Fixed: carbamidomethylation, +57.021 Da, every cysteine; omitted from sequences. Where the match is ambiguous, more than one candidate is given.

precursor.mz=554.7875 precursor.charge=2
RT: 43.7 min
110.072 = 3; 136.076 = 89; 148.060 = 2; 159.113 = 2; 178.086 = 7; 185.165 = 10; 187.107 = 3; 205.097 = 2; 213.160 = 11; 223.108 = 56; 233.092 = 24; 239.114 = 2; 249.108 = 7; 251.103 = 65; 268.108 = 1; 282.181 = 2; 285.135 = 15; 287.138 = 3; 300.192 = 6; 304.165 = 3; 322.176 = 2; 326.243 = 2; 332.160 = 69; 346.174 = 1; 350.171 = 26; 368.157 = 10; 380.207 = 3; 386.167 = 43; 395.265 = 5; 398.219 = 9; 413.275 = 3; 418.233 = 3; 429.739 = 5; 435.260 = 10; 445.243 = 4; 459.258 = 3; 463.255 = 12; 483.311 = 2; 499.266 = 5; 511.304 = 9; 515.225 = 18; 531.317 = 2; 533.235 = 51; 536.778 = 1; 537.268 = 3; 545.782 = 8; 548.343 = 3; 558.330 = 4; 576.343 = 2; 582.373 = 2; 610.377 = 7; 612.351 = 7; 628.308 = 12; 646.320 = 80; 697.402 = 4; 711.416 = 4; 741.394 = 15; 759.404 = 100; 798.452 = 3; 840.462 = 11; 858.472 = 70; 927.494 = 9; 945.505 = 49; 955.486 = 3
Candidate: YSVLLFHTE
Chance of being right: 0.99
Elemental formula: C53H77N11O15; Monoisotopic mass: 1107.5601 Da; Share of listed intensity explained: 93%; Bonds covered: 8 of 8; Observed mass: 1107.560 Da; Order not fixed by the main ion series: none
Ion assignments: 148.060 y1; 249.108 y2; 386.167 y3; 533.235 y4; 646.320 y5; 759.404 y6; 380.207 y6 2+; 858.472 y7; 429.739 y7 2+; 945.505 y8; 251.103 b2; 350.171 b3; 463.255 b4; 576.343 b5; 368.157 y3-H2O; 515.225 y4-H2O; 628.308 y5-H2O; 741.394 y6-H2O; 840.462 y7-H2O; 927.494 y8-H2O; 233.092 b2-H2O; 332.160 b3-H2O; 445.243 b4-H2O; 558.330 b5-H2O; 223.108 a2; 322.176 a3; 435.260 a4; 548.343 a5; 545.782 prec-H2O 2+; 159.113 internal SV-CO; 185.165 internal VL-CO; 187.107 internal SV; 213.160 internal VL; 239.114 internal HT; 282.181 internal SVL-H2O; 285.135 internal FH; 300.192 internal SVL; 326.243 internal VLL; 398.219 internal LFH; 413.275 internal SVLL; 499.266 internal LFHT; 511.304 internal LLFH; 110.072 imm H; 136.076 imm Y

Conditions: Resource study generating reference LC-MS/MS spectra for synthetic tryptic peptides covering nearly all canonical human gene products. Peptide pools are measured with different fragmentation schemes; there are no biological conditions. Experimental condition: run type: standard. Fragmentation mode: HCD. Source: synthetic peptides.